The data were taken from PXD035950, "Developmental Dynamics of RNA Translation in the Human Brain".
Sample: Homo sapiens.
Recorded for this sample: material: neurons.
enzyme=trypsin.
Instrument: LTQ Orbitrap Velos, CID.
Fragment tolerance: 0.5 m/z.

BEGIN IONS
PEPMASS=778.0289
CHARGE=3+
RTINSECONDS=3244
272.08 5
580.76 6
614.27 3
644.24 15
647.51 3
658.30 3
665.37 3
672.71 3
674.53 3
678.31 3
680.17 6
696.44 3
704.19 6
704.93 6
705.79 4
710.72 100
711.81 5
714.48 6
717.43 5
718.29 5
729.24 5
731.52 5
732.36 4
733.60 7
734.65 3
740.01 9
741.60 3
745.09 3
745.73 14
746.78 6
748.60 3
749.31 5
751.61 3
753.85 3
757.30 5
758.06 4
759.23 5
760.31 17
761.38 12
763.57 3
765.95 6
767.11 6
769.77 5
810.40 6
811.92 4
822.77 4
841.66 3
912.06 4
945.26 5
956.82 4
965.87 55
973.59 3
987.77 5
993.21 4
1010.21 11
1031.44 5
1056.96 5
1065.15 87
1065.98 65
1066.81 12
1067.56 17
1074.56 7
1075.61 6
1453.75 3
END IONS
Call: EIETYC[Propionamide]LLIDGEDGSC[Propionamide]SKSK
Assignment confidence: low, 60%
Observed mass: 2331.065 Da
Fragment assignments: 710.72 is y6 | 711.81 is y6 isotope | 810.40 is b6 | 811.92 is b14++